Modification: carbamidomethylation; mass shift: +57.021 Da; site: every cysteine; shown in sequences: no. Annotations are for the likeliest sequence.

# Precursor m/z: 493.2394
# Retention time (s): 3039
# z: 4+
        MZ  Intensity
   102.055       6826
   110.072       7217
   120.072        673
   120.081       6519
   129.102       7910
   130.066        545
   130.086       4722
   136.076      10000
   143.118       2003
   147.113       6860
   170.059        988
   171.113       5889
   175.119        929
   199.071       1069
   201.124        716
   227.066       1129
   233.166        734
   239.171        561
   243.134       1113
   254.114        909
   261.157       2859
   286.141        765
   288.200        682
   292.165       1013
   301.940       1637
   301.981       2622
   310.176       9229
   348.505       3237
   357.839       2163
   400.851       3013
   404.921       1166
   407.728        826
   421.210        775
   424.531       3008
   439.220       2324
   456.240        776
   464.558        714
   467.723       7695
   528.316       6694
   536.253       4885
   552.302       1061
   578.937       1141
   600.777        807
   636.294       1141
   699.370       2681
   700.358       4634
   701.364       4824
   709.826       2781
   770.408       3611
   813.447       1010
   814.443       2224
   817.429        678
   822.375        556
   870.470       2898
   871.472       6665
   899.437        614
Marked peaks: 147.11 y1, 310.18 y2, 439.22 y3, 552.30 y4, 699.37 y5, 770.41 y6, 467.72 b7(2+), 536.25 b8(2+), 357.84 b8(3+), 600.78 b9(2+), 400.85 b9(3+), 636.29 b10(2+), 424.53 b10(3+), 709.83 b11(2+), 129.10 y1-H2O, 130.09 y1-NH3, 292.17 y2-H2O, 421.21 y3-H2O, 822.38 b13-NH3(2+), 243.13 IE internal, 102.06 immonium E, 110.07 immonium H, 120.08 immonium F, 136.08 immonium Y
Possible peptides:
1. RRFETEDHEAFIEYK | confident, 99%
Formula: C88H128N24O28
Calculated monoisotopic mass: 1968.9330 Da
Explained intensity: 61%
Cleavages seen: 8 of 14
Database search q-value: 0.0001
Neutral mass: 1968.928 Da
Order not fixed by the main ion series: R1-D7

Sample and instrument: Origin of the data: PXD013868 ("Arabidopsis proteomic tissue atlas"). Material from Arabidopsis thaliana was analysed. Recorded for this sample: strain: Columbia-0; genotype: wild type. Protein digestion was performed with trypsin. How were the spectra acquired? On Q Exactive HF, using HCD.